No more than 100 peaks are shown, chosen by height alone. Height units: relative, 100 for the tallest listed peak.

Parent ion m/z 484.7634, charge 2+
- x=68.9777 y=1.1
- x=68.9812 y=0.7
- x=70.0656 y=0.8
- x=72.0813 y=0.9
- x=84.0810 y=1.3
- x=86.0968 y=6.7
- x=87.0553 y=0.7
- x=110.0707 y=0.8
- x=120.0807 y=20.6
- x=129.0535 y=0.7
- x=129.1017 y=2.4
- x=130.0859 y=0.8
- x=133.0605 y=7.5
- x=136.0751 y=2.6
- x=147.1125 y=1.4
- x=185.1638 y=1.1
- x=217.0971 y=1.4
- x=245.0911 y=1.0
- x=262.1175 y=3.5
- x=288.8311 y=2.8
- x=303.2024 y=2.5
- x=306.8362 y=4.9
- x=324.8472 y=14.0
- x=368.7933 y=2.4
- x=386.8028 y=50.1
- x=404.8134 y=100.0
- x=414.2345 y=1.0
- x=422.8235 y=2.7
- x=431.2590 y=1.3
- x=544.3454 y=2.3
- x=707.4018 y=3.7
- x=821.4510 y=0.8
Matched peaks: y1 at 147.11; y3 at 303.20; y4 at 431.26; y5 at 544.35; y6 at 707.40; y7 at 821.45; b2 at 262.12; y1-H2O at 129.10; y1-NH3 at 130.09; y4-NH3 at 414.23; b2-NH3 at 245.09; Imm-V at 72.08; Imm-K-NH3 at 84.08; Imm-L/I at 86.10; Imm-N at 87.06; Imm-F at 120.08; Imm-Y at 136.08
Assignment: FNYIQGVK
Assignment confidence: 99%
Modified residues: none | Monoisotopic mass: 967.5127 Da | Precursor mass error: -0.5 ppm | Explained intensity: 22% | Cleavages seen: 6 of 7

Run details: Sample species: Xenopus laevis. Digestion enzyme: trypsin. Analysis was carried out on Q Exactive Plus.